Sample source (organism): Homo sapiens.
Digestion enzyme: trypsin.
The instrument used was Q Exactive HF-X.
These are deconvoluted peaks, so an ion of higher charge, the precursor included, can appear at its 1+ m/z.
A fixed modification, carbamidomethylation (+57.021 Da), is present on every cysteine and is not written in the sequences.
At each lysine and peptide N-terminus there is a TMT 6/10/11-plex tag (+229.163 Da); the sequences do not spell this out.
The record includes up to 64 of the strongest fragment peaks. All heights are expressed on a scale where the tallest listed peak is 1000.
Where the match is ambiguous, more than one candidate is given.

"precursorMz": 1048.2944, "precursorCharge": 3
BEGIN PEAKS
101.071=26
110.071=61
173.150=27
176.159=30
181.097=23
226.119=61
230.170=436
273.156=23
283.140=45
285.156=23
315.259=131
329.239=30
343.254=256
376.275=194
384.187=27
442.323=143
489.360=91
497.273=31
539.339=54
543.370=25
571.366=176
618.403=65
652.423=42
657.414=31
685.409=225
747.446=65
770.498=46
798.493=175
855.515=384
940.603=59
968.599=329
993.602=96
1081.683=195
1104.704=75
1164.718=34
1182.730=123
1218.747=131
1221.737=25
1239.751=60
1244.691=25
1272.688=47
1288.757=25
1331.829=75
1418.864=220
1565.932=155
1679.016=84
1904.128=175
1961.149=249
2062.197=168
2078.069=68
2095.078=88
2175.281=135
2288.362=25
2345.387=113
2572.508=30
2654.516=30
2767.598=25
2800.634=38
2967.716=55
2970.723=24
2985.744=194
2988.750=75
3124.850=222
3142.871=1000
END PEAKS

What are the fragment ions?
[(376.275, "y1"), (489.360, "y2"), (618.403, "y3"), (747.446, "y4"), (1104.704, "y5"), (1218.747, "y6"), (1331.829, "y7"), (1418.864, "y8"), (1565.932, "y9"), (1679.016, "y10"), (1904.128, "y12"), (1961.149, "y13"), (2062.197, "y14"), (2175.281, "y15"), (2288.362, "y16"), (2345.387, "y17"), (2572.508, "y19"), (2800.634, "y21"), (343.254, "b1"), (442.323, "b2"), (571.366, "b3"), (685.409, "b4"), (798.493, "b5"), (855.515, "b6"), (968.599, "b7"), (1081.683, "b8"), (1182.730, "b9"), (1239.751, "b10"), (2654.516, "b20"), (2767.598, "b21"), (657.414, "y7-H2O++"), (1164.718, "b9-H2O"), (1221.737, "b10-H2O"), (315.259, "a1"), (543.370, "a3"), (770.498, "a5"), (940.603, "a7"), (3142.871, "precursor"), (226.119, "int. PQ"), (283.140, "int. GPQ"), (285.156, "int. NLG"), (384.187, "int. TGPQ"), (101.071, "immonium Q"), (230.170, "intact tag")]

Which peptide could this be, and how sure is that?
IVENLGILTGPQLFSLNKEELK
Estimated probability: 0.99
Lower-ranked matches: none found